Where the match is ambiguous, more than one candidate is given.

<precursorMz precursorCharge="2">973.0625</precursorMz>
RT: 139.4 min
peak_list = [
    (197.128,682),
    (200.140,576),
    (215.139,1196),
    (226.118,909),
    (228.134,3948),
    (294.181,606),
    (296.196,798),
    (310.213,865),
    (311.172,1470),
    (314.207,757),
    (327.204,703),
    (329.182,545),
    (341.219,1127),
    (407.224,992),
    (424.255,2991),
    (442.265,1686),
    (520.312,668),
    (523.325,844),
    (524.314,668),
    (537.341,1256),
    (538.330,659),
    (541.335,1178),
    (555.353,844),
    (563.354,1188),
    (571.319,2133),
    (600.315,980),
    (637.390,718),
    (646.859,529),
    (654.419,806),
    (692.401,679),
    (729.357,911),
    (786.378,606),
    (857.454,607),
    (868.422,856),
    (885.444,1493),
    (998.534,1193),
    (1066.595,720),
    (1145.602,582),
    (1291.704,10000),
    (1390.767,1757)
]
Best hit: LNITLVPQFNLEGVIFK
Certainty: firm, 99%
Modifications: none
Monoisotopic mass: 1944.1084 Da
Precursor mass error: +1.0 ppm
Bonds covered: 9 of 16
Measured neutral mass: 1944.110 Da
Order not shown by the fragments: L1-N2, P7-Q8, F9-L11, G13-I15, F16-K17
What each peak is: 197.128 is VP internal | 200.140 is a2 | 215.139 is IT internal | 226.118 is PQ internal | 228.134 is b2 | 294.181 is y2 | 296.196 is TLV-H2O internal | 310.213 is LVP internal | 311.172 is NIT-H2O internal | 314.207 is TLV internal | 329.182 is NIT internal | 341.219 is b3 | 424.255 is b4-H2O | 442.265 is b4 | 537.341 is b5-H2O | 538.330 is b5-NH3 | 555.353 is b5 | 563.354 is y5 | 600.315 is PQFNL internal | 637.390 is b6-NH3 | 654.419 is b6 | 692.401 is y6 | 729.357 is PQFNLE internal | 1066.595 is y9 | 1291.704 is y11 | 1390.767 is y12

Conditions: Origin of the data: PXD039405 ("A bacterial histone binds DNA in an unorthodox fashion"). The protease used was trypsin. Ions fragmented via HCD.